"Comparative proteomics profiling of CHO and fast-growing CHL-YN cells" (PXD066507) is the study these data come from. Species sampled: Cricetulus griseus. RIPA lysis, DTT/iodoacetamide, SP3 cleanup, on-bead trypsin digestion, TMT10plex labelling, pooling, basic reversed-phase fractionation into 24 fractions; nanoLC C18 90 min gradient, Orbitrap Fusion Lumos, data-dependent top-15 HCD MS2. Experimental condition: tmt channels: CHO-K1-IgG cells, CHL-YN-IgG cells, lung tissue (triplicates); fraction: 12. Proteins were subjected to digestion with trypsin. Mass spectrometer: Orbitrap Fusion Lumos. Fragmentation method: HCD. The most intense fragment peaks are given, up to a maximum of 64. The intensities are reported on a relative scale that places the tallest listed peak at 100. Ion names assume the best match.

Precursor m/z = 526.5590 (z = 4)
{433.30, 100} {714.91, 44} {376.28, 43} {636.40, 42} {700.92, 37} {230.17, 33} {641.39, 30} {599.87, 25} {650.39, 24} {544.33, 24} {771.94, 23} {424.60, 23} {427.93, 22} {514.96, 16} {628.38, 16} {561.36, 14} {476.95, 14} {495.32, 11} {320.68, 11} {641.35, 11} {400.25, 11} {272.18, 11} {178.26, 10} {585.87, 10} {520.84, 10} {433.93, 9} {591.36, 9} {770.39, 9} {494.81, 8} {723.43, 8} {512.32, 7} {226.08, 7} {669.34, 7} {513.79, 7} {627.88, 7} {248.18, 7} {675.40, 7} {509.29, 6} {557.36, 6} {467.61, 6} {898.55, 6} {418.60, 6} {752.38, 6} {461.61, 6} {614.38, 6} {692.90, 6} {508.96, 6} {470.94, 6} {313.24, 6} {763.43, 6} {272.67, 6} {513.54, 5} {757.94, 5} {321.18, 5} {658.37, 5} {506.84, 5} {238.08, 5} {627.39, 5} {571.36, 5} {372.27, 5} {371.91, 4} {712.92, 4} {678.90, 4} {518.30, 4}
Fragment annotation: 230.17: cleaved tag, 272.67: y3-NH3++, 372.27: b2++, 376.28: y1, 400.25: b7+++, 433.30: y2, 433.93: b8+++, 476.95: b9+++, 512.32: b5-NH3++, 514.96: b10+++, 520.84: b5++, 544.33: y3-NH3, 561.36: y3, 571.36: b6++, 591.36: b7-NH3++, 599.87: b7++, 641.39: b8-H2O++, 650.39: b8++, 658.37: y4-NH3, 675.40: y4, 714.91: b9++, 763.43: b10-NH3++, 771.94: b10++
Candidates:
#1 [TMT6plex]-K[TMT6plex]RPAETGTENQGK[TMT6plex] | 0.99
PTMs: a TMT 6/10/11-plex tag on the N-terminus, a TMT 6/10/11-plex tag on K1 and a TMT 6/10/11-plex tag on K13; Elemental formula: C81[13C]12H158N23[15N]3O28; Calculated mass: 2102.2053 Da; Matched intensity: 55%; Cleavages seen: 9 of 12; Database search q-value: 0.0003; Order not shown by the fragments: K1-R2, P3-E5